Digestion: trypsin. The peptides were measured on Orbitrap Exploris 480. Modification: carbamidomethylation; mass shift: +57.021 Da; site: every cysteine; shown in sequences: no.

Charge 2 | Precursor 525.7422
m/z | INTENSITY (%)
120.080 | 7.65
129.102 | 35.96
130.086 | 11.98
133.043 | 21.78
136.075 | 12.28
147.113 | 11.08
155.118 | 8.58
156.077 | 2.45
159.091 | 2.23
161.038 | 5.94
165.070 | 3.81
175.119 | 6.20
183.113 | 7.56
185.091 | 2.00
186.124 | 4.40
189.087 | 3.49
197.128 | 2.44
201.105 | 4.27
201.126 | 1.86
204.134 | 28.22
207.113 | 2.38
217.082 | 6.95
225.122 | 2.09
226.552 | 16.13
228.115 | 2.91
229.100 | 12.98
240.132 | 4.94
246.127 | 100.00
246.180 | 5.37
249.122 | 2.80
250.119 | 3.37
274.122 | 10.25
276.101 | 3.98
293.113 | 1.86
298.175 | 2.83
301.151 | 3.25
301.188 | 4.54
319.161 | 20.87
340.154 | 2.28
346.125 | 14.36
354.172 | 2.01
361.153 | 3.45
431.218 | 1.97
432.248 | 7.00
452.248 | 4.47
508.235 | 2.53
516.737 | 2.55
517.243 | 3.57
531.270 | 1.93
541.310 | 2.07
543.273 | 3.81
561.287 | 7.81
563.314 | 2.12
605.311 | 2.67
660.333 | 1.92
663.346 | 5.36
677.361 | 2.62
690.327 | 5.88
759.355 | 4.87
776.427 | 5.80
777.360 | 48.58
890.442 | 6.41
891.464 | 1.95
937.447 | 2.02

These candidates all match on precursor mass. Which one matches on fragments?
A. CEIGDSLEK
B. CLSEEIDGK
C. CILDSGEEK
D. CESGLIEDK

B.

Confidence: 99%
Peak annotations:
129.102 → y1-H2O
130.086 → y1-NH3
133.043 → a1
147.113 → y1
186.124 → y2-H2O
189.087 → SE-CO internal
204.134 → y2
217.082 → SE internal
246.127 → a2
274.122 → b2
301.151 → y3-H2O
319.161 → y3
346.125 → SEE internal
361.153 → b3
432.248 → y4
516.737 → precursor-H2O^2+
543.273 → y5-H2O
561.287 → y5
690.327 → y6
759.355 → y7-H2O
777.360 → y7
890.442 → y8